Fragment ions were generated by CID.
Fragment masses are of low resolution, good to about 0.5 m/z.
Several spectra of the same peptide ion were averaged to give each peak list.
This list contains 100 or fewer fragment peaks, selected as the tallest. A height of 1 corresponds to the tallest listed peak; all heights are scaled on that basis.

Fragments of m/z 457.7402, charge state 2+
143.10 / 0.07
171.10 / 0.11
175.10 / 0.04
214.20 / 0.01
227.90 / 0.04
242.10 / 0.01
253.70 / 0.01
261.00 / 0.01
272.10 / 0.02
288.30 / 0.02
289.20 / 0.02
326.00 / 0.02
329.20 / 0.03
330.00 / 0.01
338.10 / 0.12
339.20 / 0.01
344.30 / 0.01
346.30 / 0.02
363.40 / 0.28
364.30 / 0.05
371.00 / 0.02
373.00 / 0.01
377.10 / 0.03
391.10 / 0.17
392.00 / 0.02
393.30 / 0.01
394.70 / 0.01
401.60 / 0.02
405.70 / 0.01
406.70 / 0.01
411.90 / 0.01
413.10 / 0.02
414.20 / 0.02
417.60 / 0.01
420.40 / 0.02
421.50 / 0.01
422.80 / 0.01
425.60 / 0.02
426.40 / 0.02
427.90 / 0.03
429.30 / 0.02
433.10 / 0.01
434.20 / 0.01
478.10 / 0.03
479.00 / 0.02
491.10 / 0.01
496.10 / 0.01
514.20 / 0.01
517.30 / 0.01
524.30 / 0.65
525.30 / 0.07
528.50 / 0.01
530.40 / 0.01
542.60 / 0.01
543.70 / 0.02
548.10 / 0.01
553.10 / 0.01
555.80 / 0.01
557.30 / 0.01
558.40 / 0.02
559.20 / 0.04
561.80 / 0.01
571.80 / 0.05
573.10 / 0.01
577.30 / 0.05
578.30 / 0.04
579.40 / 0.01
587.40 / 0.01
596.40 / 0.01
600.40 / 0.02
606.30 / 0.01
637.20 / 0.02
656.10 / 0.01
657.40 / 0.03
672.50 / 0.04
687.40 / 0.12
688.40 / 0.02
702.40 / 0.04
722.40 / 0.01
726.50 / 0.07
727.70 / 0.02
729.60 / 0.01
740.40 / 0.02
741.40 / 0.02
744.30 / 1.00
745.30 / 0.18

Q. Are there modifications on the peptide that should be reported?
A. The answer is no.

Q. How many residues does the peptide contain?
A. A total of 8 residues.

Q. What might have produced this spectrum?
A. GLGYSVYR
Confidence: 99%
Alternative assignments: n/a

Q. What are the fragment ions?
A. 143.10 (a2), 171.10 (b2), 175.10 (y1), 338.10 (y2), 391.10 (b4), 392.00 (b4 isotope), 478.10 (b5), 524.30 (y4), 525.30 (y4 isotope), 559.20 (b6-H2O), 577.30 (b6), 687.40 (y5), 688.40 (y5 isotope), 740.40 (b7), 744.30 (y6), 745.30 (y6 isotope)

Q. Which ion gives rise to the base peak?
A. m/z 744.30: y6, the last 6 residues (GYSVYR), charge 1+.

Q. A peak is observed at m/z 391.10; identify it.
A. You are looking at b4 at m/z 391.10, which corresponds to the first 4 residues (GLGY), charge 1+.

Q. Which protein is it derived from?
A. N-terminal acetyltransferase B complex catalytic subunit naa20 (naa20, O74457), residues 125 to 132.

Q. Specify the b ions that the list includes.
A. b2, b4, b5, b6 and b7.